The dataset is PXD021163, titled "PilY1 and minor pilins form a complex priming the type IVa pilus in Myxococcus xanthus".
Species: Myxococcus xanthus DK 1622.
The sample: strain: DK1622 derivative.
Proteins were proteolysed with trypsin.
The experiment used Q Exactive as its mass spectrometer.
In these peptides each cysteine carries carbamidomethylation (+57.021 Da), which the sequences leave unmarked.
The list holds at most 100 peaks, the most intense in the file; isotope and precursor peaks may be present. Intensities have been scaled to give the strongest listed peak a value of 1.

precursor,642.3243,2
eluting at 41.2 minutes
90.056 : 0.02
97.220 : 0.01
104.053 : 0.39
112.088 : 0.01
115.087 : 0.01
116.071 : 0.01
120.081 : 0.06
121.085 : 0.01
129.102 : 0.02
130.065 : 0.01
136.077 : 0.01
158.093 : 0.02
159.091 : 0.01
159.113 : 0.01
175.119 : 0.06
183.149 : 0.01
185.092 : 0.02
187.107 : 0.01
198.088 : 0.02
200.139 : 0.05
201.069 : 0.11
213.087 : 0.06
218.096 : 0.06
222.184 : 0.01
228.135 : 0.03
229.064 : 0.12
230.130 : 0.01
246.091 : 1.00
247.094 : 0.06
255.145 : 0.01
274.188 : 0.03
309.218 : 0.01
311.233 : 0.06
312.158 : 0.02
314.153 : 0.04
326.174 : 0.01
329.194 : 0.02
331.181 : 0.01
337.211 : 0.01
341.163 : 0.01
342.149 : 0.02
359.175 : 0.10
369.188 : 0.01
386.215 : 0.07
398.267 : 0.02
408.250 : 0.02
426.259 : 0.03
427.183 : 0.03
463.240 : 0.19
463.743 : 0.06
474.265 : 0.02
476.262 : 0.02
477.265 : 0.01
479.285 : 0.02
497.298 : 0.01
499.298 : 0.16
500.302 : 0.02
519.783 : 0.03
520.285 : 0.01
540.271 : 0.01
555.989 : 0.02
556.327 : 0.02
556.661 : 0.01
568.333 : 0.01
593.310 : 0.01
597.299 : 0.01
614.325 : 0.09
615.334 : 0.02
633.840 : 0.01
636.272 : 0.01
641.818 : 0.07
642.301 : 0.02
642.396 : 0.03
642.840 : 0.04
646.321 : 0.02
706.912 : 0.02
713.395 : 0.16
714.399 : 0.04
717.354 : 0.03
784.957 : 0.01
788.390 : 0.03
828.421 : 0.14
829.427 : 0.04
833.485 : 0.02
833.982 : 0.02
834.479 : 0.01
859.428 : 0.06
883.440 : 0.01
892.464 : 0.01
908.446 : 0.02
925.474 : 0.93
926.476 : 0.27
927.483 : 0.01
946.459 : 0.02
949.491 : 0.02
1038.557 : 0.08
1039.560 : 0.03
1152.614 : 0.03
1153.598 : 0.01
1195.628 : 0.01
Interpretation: MNLPDVDLGGPR, 99%
Modified residues: none
Monoisotopic mass: 1282.6340 Da
Precursor mass error: +0.1 ppm
Source protein: DUF481 domain-containing protein (MXAN_6090, Q1CZE8)
Species: Myxococcus xanthus
Residues whose order the peaks leave open: M1-N2, G10-P11
Peak assignments: immonium M = 104.053 | immonium R-NH3 = 112.088 | y1-NH3 = 158.093 | y1 = 175.119 | int. PD-CO = 185.092 | int. NL-CO = 200.139 | int. PD = 213.087 | a2 = 218.096 | int. NL = 228.135 | b2-NH3 = 229.064 | b2 = 246.091 | b2 iso1 = 247.094 | y2-NH3 = 255.145 | int. PDV = 312.158 | int. LPD = 326.174 | y3 = 329.194 | a3 = 331.181 | b3-H2O = 341.163 | b3-NH3 = 342.149 | b3 = 359.175 | y4-NH3 = 369.188 | y4 = 386.215 | int. PDVD = 427.183 | y9(2+) = 463.240 | y9(2+) iso1 = 463.743 | y5 = 499.298 | y5 iso1 = 500.302 | y10(2+) = 519.783 | y10(2+) iso1 = 520.285 | int. PDVDL = 540.271 | y6-NH3 = 597.299 | y6 = 614.325 | y6 iso1 = 615.334 | y7 = 713.395 | y7 iso1 = 714.399 | y8 = 828.421 | y8 iso1 = 829.427 | y9-NH3 = 908.446 | y9 = 925.474 | y9 iso1 = 926.476 | y9 iso2 = 927.483 | y10 = 1038.557 | y10 iso1 = 1039.560